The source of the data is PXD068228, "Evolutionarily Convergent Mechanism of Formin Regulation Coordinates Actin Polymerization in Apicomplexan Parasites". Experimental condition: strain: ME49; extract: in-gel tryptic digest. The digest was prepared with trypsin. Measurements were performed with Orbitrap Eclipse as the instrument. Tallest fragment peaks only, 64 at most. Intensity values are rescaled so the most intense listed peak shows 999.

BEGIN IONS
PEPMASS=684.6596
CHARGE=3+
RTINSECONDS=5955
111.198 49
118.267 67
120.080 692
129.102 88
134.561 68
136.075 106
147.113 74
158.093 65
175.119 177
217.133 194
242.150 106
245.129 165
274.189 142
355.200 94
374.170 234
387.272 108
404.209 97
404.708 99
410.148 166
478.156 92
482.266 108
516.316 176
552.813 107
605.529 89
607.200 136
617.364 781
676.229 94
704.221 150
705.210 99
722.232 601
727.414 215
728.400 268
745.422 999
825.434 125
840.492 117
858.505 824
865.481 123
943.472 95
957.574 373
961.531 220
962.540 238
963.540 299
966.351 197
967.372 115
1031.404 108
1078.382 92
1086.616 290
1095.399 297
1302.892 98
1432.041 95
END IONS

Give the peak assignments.
y_1 +R 175.12 | y_2 +V 274.19 | y_3 +I 387.27 | y_4 +E 516.32 | y_5 +T 617.36 | y_6 +Q 745.42 | y_7 +L 858.51 | y_8 +V 957.57 | y_9 +E 1086.62 | b_4 478.16 | b_5 +E 607.20 | b_6 +D 722.23 | b_8 +PF 966.35 | b_9 +E 1095.40 | y_1-NH3 158.09 | y_6-H2O 727.41 | y_6-NH3 728.40 | y_7-H2O 840.49 | b_6-H2O 704.22 | b_6-NH3 705.21 | b_9-CH4SO 1031.40 | internal PF-CO 217.13 | internal LQ 242.15 | internal PF 245.13 | internal PFE 374.17 | imm. F 120.08

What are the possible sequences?
* M(ox)TDNEDPFEVLQTEIVR	99%

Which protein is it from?
Uncharacterized protein (TGME49_260520, S8F4B9), residues 234 to 250.